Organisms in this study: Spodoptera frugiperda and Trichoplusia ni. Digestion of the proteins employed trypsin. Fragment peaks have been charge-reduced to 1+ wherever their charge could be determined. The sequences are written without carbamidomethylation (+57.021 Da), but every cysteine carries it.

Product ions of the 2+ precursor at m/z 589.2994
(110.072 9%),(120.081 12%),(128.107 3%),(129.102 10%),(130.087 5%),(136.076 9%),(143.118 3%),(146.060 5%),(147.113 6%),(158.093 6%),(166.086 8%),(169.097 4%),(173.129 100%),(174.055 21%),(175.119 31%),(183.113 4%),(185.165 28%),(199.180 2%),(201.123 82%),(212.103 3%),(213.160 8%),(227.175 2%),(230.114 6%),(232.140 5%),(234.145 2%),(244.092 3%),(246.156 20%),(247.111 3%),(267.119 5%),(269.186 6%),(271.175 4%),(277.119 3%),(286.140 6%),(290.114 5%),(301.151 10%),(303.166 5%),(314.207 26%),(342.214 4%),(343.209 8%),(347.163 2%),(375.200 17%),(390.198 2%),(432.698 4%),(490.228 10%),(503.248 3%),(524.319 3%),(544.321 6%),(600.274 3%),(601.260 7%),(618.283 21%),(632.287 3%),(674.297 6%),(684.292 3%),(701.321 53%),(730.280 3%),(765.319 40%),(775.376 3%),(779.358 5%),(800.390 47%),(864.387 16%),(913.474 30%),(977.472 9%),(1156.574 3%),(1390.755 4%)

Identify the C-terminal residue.
Arginine, written R.

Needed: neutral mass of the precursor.
1176.584 Da = 2 × (m/z − 1.00728).

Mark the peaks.
175.119 y1 +R; 246.156 y2 +A; 375.200 y3 +E; 490.228 y4 +D; 618.283 y5 +Q; 765.319 y6 +M(ox); 864.387 y7 +V; 432.698 y7^2; 977.472 y8 +L; 201.123 b2 +SL; 314.207 b3 +L; 158.093 y1-NH3; 600.274 y5-H2O; 601.260 y5-NH3; 701.321 y6-CH4SO; 800.390 y7-CH4SO; 913.474 y8-CH4SO; 183.113 b2-H2O; 173.129 a2; 185.165 int(LV-CO); 199.180 int(LL-CO); 213.160 int(LV); 227.175 int(LL); 244.092 int(QD); 247.111 int(VM(ox))

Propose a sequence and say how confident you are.
1. SLLVM(ox)QDEAR - 99%

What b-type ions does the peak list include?
b2 and b3.

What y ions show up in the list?
y1, y2, y3, y4, y5, y6, y7 and y8.

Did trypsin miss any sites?
None.

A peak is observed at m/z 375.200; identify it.
m/z 375.200 is due to y3, that is, the last 3 residues (EAR), charge 1+.